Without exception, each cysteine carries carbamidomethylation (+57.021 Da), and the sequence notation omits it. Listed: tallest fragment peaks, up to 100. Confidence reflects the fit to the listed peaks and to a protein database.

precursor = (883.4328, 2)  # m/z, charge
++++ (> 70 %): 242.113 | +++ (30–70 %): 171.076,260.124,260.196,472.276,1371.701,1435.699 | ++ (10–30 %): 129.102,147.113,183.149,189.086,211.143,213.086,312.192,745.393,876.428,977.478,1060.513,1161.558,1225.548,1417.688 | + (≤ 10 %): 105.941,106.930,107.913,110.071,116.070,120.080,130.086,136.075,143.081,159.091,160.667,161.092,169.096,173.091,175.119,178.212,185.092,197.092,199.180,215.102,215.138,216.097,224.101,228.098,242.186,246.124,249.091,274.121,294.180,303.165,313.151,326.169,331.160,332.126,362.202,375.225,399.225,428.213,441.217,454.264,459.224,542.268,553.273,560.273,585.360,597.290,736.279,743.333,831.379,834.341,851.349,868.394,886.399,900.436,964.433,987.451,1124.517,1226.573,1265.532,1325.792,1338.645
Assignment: STAAPLTM(+15.99)TMCLPDLK, 0.99
Formula: C74H128N18O25S3 | Explained intensity: 81% | Bonds covered: 13 of 15 | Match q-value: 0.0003 | Neutral mass: 1764.851 Da | Order not fixed by the main ion series: S1-T2, L6-T7
Ions assigned: 129.102 -> y1-H2O+, 130.086 -> y1-NH3+, 143.081 -> int. AA, 147.113 -> y1+, 161.092 -> a2+, 169.096 -> int. AP, 171.076 -> b2-H2O+, 173.091 -> int. TA, 183.149 -> int. PL-CO, 185.092 -> int. PD-CO, 189.086 -> b2+, 211.143 -> int. PL, 213.086 -> int. PD, 215.138 -> int. LT, 242.113 -> b3-H2O+, 242.186 -> y2-H2O+, 249.091 -> int. TM(+15.99), 260.124 -> b3+, 260.196 -> y2+, 274.121 -> int. CL, 294.180 -> int. PLT-H2O, 303.165 -> a4+, 312.192 -> int. PLT, 313.151 -> b4-H2O+, 326.169 -> int. LPD, 331.160 -> b4+, 375.225 -> y3+, 428.213 -> b5+, 454.264 -> y4-H2O+, 459.224 -> int. PLTM(+15.99), 472.276 -> y4+, 560.273 -> int. PLTM(+15.99)T, 585.360 -> y5+, 745.393 -> y6+, 876.428 -> y7+, 977.478 -> y8+, 1060.513 -> y9-CH4SO+, 1124.517 -> y9+, 1161.558 -> y10-CH4SO+, 1338.645 -> y11+, 1371.701 -> y12-CH4SO+, 1417.688 -> y12-H2O+, 1435.699 -> y12+

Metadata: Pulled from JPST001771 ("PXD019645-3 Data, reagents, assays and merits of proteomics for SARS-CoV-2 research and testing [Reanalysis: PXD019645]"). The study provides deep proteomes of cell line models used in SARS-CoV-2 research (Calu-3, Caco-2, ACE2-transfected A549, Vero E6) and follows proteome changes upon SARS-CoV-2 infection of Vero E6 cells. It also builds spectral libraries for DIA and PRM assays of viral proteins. The sample: material: cells. Digestion of the proteins employed trypsin. For these measurements the instrument was Orbitrap Fusion Lumos.